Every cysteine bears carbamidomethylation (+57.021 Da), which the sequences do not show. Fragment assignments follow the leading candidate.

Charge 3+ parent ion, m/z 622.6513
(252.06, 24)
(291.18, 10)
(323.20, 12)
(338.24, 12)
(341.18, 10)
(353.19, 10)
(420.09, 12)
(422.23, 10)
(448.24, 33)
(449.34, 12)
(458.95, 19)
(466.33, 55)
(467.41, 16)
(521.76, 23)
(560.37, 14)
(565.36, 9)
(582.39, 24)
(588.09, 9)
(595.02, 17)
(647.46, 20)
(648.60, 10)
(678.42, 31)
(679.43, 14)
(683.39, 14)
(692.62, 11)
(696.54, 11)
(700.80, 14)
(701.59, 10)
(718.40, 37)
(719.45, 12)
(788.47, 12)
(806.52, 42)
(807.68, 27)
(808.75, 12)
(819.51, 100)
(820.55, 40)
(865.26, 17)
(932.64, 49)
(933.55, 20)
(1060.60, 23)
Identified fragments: 560.37 [y4+], 647.46 [y5+], 718.40 [y6+], 819.51 [y7+], 932.64 [y8+], 1060.60 [y9+], 595.02 [y10++], 700.80 [y12++], 865.26 [y15++], 252.06 [b2+], 353.19 [b3+], 466.33 [b4+], 678.42 [b6+], 806.52 [b7+], 448.24 [b4-H2O+], 788.47 [b7-H2O+], 458.95 [b8-H2O++], 467.41 [b4+ iso1], 648.60 [y5+ iso1], 679.43 [b6+ iso1], 719.45 [y6+ iso1], 807.68 [b7+ iso1], 820.55 [y7+ iso1], 933.55 [y8+ iso1]
ID: HNTIPDKQITASSYYK
Certainty: firm, 99%
Competing matches: nothing close
Modifications: none
Molecular formula: C83H128N22O27
Theoretical neutral mass: 1864.9319 Da
Intensity explained: 77%
Bonds covered: 11 of 15
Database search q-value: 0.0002
Order not fixed by the main ion series: P5-D6, S13-K16

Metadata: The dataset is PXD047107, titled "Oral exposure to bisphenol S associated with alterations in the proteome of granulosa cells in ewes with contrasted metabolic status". The sample originates from Ovis aries. The study examines how chronic oral bisphenol S exposure (0 or 50 µg/kg/day) affects the granulosa cell proteome of ewes on restricted or well-fed diets, in a 2x2 design with 4 pooled biological replicates per group. Conditions of this sample: strain: Ile-de-France; material: granulosa cells from preovulatory follicles; fraction: gel band 1. Proteins were cut into peptides with trypsin. The mass spectrometer used for acquisition was LTQ Orbitrap Velos. Expect fragment mass errors of up to 0.5 m/z.